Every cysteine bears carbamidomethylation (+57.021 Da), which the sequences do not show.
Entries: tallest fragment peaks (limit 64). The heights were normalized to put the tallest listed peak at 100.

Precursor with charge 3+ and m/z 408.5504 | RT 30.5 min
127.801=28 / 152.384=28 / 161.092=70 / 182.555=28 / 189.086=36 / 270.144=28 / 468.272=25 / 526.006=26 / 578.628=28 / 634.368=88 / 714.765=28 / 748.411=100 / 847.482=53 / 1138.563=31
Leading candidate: TSSTVNPRSFK, probability 90%
Modified residues: none
Molecular formula: C52H86N16O18
Calculated monoisotopic mass: 1222.6306 Da
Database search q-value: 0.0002
Organism: Trichoplusia ni
Measured neutral mass: 1222.629 Da
Ion assignments: {"161.092": "a2", "189.086": "b2", "634.368": "y5", "748.411": "y6", "847.482": "y7"}

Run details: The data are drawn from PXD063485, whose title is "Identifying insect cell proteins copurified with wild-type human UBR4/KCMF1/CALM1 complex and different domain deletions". The sample material stems from Trichoplusia ni. Peptides were produced with trypsin as the protease. These are HCD spectra acquired on Orbitrap Exploris 480.